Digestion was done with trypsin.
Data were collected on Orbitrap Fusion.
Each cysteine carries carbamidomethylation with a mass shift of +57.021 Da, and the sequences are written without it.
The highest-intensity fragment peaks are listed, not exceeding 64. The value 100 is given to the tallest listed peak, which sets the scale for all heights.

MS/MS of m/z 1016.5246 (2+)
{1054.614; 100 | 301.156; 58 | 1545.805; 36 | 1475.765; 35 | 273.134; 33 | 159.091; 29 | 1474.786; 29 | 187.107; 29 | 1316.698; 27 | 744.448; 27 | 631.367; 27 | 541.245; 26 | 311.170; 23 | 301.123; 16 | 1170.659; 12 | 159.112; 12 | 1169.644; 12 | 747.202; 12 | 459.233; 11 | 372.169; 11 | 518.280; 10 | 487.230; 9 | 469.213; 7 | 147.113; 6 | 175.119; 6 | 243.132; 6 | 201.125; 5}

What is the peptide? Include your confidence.
SVNWAGTFDPNVLLEELK
Conf.: confident

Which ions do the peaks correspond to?
147.11,y(1)
159.09,imm. W
159.11,a(2)
187.11,b(2)
243.13,internal-LE
301.16,b(3)
311.17,internal-PNV
372.17,internal-NWA
459.23,a(4)
469.21,b(4)-H2O
487.23,b(4)
518.28,y(4)
541.25,b(5)-NH3
631.37,y(5)
744.45,y(6)
1054.61,y(9)
1169.64,y(10)
1316.70,y(11)
1474.79,y(13)
1545.81,y(14)

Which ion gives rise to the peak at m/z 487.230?
m/z 487.230 = b(4); the first 4 residues (SVNW), charge 1+.

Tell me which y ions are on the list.
y1, y4, y5, y6, y9, y10, y11, y13 and y14.

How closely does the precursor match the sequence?
The mass error is +1.6 ppm, as the calculated m/z is 1016.5229.

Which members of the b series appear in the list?
b2, b3 and b4.